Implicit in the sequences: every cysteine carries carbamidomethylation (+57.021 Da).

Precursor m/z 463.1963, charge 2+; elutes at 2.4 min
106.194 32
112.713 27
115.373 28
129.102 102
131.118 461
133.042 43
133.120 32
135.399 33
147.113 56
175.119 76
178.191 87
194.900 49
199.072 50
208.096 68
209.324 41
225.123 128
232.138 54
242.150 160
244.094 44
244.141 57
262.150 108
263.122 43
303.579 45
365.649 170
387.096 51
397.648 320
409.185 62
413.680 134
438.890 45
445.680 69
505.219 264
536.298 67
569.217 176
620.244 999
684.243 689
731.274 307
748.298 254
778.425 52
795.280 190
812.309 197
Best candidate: LQDCM(+15.99)SR (very high, 99%)
PTMs: oxidation on M5 | Formula: C34H60N12O14S2 | Calculated mass: 924.3793 Da | Precursor mass error: -1.4 ppm | Share of listed intensity explained: 63% | Bond coverage: 6 of 6 | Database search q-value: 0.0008
Assigned peaks: {"133.042": "C(cam) immonium", "175.119": "y1", "225.123": "b2-NH3", "242.150": "b2", "244.141": "y2-H2O", "262.150": "y2", "397.648": "y6-H2O^2", "409.185": "y3", "505.219": "y4-CH4SO", "569.217": "y4", "620.244": "y5-CH4SO", "684.243": "y5", "748.298": "y6-CH4SO", "795.280": "y6-NH3", "812.309": "y6"}

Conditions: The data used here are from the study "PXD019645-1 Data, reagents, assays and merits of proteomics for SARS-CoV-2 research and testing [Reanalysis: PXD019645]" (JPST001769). Proteins were digested with trypsin. Mass spectrometer: Orbitrap Fusion Lumos.